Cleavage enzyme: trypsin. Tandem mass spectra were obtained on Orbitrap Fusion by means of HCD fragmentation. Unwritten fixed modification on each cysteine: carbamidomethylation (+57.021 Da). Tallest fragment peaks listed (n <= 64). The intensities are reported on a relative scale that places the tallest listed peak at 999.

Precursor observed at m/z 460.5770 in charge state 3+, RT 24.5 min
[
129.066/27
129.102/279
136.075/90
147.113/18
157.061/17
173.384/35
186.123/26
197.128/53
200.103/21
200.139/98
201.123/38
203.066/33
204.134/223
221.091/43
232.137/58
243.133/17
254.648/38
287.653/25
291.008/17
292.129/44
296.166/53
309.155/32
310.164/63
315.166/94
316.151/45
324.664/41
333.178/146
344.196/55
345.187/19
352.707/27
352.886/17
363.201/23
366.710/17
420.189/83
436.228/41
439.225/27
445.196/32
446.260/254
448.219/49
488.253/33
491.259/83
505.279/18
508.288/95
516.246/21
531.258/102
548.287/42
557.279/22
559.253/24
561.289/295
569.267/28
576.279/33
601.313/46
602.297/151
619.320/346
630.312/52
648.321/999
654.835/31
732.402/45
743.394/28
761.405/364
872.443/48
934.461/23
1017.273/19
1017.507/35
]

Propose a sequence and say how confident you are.
1. AKYGAQISDLEGK: 99%

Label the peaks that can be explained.
| m/z | ion |
|---|---|
| 129.066 | internal-GA |
| 129.102 | y1-H2O |
| 136.075 | Y immonium |
| 147.113 | y1 |
| 186.123 | y2-H2O |
| 200.103 | internal-AQ |
| 200.139 | b2 |
| 201.123 | internal-IS |
| 203.066 | internal-SD |
| 204.134 | y2 |
| 221.091 | internal-YG |
| 243.133 | internal-LE |
| 292.129 | internal-YGA |
| 310.164 | b6²⁺ |
| 315.166 | y3-H2O |
| 316.151 | y3-NH3 |
| 324.664 | y6²⁺ |
| 333.178 | y3 |
| 345.187 | b3-H2O |
| 363.201 | b3 |
| 366.710 | b7²⁺ |
| 420.189 | internal-YGAQ |
| 436.228 | y8-H2O²⁺ |
| 446.260 | y4 |
| 491.259 | b5 |
| 561.289 | y5 |
| 601.313 | b6-H2O |
| 602.297 | b6-NH3 |
| 619.320 | b6 |
| 630.312 | y6-H2O |
| 648.321 | y6 |
| 654.835 | y12²⁺ |
| 732.402 | b7 |
| 743.394 | y7-H2O |
| 761.405 | y7 |
| 872.443 | y8-NH3 |
| 934.461 | b9 |
| 1017.507 | y10 |

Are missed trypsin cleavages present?
The enzyme failed to cut after K2, giving a count of 1.

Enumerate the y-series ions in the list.
y1, y2, y3, y4, y5, y6, y7, y10 and y12.